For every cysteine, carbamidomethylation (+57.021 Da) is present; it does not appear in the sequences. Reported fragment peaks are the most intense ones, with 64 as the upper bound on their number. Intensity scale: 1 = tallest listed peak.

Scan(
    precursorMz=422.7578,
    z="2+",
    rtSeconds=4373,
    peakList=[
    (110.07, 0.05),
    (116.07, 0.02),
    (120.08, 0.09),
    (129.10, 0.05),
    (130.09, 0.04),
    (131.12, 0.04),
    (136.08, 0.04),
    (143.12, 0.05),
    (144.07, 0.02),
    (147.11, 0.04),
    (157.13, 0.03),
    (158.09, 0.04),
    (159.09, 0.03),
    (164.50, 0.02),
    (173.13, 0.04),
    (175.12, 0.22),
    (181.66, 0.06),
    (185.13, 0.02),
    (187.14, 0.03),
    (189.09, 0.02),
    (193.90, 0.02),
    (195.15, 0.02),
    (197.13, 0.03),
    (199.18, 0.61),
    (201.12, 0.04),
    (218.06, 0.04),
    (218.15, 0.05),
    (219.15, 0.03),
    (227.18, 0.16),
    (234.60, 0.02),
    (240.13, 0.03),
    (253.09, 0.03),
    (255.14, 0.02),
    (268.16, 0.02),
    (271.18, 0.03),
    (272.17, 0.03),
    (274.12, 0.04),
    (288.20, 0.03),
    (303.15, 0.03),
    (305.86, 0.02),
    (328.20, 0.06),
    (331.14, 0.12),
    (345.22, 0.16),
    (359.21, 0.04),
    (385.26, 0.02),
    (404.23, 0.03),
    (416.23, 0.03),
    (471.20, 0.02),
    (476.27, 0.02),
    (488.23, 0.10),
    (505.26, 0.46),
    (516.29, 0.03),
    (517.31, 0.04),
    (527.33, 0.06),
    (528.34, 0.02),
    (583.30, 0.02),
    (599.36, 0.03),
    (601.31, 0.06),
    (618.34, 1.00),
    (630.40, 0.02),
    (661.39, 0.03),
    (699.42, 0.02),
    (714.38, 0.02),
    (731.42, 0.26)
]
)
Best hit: LLLCGIR - 99%
Modifications: only the fixed ones
Formula: C37H69N11O9S
Calculated mass: 843.5000 Da
Mass error: +1.2 ppm
Share of listed intensity explained: 69%
Protein: Phenylalanine--tRNA ligase beta subunit (pheT, P9WFU1)
Residues: 248-254
Taxon: Mycobacterium tuberculosis
Measured neutral mass: 843.501 Da
Residues the ladder does not order: none
Labelled peaks:
mz,ion
158.09,y1-NH3
175.12,y1
199.18,a2
218.06,internal-CG
227.18,b2
271.18,y2-NH3
274.12,internal-LC
288.20,y2
328.20,y3-NH3
331.14,internal-LCG
345.22,y3
488.23,y4-NH3
505.26,y4
601.31,y5-NH3
618.34,y5
731.42,y6

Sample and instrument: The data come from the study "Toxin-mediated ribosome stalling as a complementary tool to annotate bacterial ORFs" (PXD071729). Sample source (organism): Mycobacterium tuberculosis H37Rv. Proteins were digested with trypsin. Tandem mass spectra were obtained on Orbitrap Eclipse.